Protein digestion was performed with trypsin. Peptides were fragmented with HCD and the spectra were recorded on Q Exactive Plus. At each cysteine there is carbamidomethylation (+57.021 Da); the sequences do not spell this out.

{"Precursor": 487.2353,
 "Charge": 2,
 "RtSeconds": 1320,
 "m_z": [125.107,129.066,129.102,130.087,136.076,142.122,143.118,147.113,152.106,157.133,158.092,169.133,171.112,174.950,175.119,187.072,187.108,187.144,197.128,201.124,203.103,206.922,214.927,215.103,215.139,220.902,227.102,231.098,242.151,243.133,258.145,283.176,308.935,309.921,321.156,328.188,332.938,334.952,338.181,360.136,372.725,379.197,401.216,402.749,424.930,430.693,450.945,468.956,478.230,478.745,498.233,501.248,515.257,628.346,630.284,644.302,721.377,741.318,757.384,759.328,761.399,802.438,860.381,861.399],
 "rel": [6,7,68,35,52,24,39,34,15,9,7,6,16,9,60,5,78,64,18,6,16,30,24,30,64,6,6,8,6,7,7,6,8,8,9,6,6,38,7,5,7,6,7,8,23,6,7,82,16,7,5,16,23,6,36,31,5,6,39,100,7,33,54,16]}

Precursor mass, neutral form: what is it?
The expression (m/z − 1.00728) × 2 evaluates to 972.456 Da.

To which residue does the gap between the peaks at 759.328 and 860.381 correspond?
A residue mass of 101.048, that of threonine (T), matches the observed gap of 101.053.

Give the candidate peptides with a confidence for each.
1) LTEEYYR (prob. 99%)

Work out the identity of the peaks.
{"175.12": "y1", "338.18": "y2", "501.25": "y3", "630.28": "y4", "759.33": "y5", "860.38": "y6", "430.69": "y6++", "215.14": "b2", "158.09": "y1-NH3", "321.16": "y2-NH3", "741.32": "y5-H2O", "197.13": "b2-H2O", "187.14": "a2", "478.23": "parent-H2O++", "136.08": "Imm-Y"}

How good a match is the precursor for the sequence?
Error +0.8 ppm vs. calculated m/z 487.2349.

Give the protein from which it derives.
Actin-like protein 6A (arpD, Q54UQ7), residues 201 to 207.

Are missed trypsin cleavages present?
Missed cleavages: none.

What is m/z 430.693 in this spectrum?
The peak at m/z 430.693 is assigned to y6++, which represents the last 6 residues (TEEYYR), charge 2+.